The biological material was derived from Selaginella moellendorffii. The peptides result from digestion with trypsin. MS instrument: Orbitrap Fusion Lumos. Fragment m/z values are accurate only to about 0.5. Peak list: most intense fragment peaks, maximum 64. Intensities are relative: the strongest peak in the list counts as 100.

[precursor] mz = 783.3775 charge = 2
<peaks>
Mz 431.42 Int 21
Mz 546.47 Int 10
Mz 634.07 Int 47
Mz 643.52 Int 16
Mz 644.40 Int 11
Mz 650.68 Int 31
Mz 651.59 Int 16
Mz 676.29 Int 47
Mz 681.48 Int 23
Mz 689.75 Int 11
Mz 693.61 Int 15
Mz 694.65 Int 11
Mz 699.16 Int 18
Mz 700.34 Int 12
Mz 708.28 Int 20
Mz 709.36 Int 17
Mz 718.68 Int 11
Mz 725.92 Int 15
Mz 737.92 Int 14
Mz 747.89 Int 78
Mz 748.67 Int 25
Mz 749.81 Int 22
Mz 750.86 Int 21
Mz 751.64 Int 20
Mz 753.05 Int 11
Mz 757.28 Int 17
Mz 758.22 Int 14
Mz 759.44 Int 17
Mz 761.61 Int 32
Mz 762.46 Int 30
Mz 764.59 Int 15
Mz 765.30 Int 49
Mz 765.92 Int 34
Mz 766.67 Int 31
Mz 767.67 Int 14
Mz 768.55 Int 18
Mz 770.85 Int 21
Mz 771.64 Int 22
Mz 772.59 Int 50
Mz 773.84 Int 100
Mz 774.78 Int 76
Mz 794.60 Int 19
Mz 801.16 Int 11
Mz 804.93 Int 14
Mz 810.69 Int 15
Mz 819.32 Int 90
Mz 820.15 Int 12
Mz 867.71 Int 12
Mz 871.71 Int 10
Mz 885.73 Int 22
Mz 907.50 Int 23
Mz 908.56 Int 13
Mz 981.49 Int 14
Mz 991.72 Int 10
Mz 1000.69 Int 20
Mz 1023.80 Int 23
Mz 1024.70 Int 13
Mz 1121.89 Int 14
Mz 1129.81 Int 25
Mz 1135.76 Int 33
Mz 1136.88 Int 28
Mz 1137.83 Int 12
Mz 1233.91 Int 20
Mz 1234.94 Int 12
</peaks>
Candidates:
1) GIEHEDLPEDLGNK	99%
Modifications: none
Elemental formula: C66H104N18O26
Calculated monoisotopic mass: 1564.7369 Da
Error: +2.3 ppm
Matched intensity: 20%
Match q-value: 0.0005
Fragment ions: y4 431.42 | y5 546.47 | y7 772.59 | y8 885.73 | y9 1000.69 | y10 1129.81 | y11^2+ 634.07 | b6 681.48 | b7 794.60 | b10 1135.76 | y8-H2O 867.71 | b10 M+1 1136.88